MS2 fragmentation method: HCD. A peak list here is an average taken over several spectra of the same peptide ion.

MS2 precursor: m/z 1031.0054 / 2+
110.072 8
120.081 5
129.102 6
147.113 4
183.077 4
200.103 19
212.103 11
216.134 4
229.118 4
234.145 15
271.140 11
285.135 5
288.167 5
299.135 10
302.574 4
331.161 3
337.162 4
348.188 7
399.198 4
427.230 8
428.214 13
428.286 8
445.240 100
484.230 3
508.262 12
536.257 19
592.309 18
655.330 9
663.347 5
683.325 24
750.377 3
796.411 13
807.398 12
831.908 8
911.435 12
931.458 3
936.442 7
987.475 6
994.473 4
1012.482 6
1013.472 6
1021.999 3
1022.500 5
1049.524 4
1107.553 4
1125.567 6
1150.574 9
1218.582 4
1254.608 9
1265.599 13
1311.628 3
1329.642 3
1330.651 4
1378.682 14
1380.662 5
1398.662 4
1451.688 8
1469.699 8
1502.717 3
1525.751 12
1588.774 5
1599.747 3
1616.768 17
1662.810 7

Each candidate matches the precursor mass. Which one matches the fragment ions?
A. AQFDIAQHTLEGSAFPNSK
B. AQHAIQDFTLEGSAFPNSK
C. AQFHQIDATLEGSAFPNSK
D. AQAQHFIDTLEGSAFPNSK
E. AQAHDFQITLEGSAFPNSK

D, namely AQAQHFIDTLEGSAFPNSK. Matches (b and y ions) = 21 for A, 22 for B, 22 for C, 31 for D and 22 for E.

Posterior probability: 99%
Fragment assignments: 445.240 -> y4 | 683.325 -> b6 | 536.257 -> b5 | 200.103 -> b2 | 592.309 -> y5 | 1616.768 -> b15 | 234.145 -> y2 | 1378.682 -> y13 | 428.214 -> y4-17 | 1265.599 -> y12 | 796.411 -> b7 | 807.398 -> y8 | 508.262 -> a5 | 1525.751 -> y14 | 911.435 -> b8 | 212.103 -> internal-PN | 271.140 -> b3 | 299.135 -> internal-PNS | 1254.608 -> b11 | 655.330 -> a6 | 1150.574 -> y11 | 831.908 -> y15^2 | 1469.699 -> b14 | 427.230 -> y4-18 | 110.072 -> immonium H | 1451.688 -> b14-18 | 936.442 -> y9 | 348.188 -> y3 | 1662.810 -> y15 | 1013.472 -> b9 M+1 | 129.102 -> y1-18 | 1012.482 -> b9 | 1125.567 -> b10 | 120.081 -> immonium F | 663.347 -> y6 | 285.135 -> internal-HF | 1588.774 -> a15 | 1022.500 -> precursor-17^2 | 1380.662 -> b13-18 | 1398.662 -> b13 | 1049.524 -> y10 | 1107.553 -> b10-18 | 183.077 -> b2-17 | 337.162 -> internal-AQH | 229.118 -> internal-ID | 399.198 -> b4 | 994.473 -> b9-18 | 147.113 -> y1 | 216.134 -> y2-18 | 331.161 -> y3-17 | 750.377 -> y7 | 1311.628 -> b12 | 931.458 -> y17^2 | 484.230 -> internal-AQHF | 1021.999 -> precursor-18^2 | 1599.747 -> b15-17